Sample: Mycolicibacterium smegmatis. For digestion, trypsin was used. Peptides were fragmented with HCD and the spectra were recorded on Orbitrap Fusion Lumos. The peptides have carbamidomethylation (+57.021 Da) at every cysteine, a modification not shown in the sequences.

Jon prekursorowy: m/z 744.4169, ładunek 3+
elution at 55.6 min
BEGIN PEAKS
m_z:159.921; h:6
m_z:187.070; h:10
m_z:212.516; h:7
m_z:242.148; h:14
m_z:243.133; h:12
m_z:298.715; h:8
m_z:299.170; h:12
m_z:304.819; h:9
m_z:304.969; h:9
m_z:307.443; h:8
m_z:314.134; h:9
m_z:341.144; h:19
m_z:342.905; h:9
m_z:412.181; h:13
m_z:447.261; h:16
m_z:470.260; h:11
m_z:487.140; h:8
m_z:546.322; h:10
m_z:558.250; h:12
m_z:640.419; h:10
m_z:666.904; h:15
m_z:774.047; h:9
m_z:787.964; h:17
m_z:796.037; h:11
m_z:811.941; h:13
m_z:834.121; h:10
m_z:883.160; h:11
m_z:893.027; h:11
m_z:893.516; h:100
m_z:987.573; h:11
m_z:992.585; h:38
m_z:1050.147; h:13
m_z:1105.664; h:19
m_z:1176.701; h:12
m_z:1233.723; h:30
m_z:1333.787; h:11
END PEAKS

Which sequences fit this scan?
ADATAQVLEVGAIVPLHASALGK (prob. 99%)

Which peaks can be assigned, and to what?
y9 at 893.52 | y10 at 992.59 | y13 at 1233.72 | y11 at 1105.66 | b4-H2O at 341.14 | y16^2 at 787.96 | y9^2 at 447.26 | y14^2 at 666.90 | int GAI at 242.15 | b5-H2O at 412.18 | y12 at 1176.70 | int LE at 243.13 | int AQV at 299.17 | b6 at 558.25 | int QVLE at 470.26 | y20^2 at 987.57 | y6 at 546.32 | b2 at 187.07

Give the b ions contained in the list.
b2 and b6.